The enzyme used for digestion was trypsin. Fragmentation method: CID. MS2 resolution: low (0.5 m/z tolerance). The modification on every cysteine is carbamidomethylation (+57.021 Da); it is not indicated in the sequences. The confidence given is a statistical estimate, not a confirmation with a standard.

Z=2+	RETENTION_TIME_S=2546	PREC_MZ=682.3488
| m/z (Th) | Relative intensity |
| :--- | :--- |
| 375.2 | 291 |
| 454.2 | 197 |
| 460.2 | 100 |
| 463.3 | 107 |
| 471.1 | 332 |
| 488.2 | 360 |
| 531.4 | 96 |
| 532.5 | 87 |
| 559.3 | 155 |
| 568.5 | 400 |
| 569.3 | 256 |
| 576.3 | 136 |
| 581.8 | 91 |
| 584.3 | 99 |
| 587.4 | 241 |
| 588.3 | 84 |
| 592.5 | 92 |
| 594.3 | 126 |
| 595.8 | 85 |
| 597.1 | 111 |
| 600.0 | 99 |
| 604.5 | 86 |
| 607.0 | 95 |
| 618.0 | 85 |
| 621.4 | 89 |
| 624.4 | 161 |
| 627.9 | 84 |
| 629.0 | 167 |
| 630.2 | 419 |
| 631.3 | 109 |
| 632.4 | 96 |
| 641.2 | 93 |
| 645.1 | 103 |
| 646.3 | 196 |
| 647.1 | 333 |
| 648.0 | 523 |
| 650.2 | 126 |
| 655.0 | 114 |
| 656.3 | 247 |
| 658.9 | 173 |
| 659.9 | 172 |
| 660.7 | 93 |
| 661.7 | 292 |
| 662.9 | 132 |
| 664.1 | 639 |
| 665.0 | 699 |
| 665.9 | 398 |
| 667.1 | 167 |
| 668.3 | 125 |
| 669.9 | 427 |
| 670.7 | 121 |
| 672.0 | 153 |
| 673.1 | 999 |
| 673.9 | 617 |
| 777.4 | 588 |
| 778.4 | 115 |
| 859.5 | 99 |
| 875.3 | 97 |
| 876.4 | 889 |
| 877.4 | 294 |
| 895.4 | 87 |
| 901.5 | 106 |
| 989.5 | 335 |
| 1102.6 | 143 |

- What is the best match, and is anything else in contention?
  1) CTLIVSNLNSDK, near certain

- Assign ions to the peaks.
  463.3 (y4), 576.3 (y5), 777.4 (y7), 876.4 (y8), 989.5 (y9), 375.2 (b3), 488.2 (b4), 587.4 (b5), 901.5 (b8), 656.3 (b6-H2O), 460.2 (a4), 559.3 (a5), 1102.6 (y10 or b10), 673.1 (p-H2O++), 588.3 (b5 iso1), 778.4 (y7 iso1), 877.4 (y8 iso1)

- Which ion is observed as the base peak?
  Peak m/z 673.1 -> p-H2O++: the whole peptide after loss of water.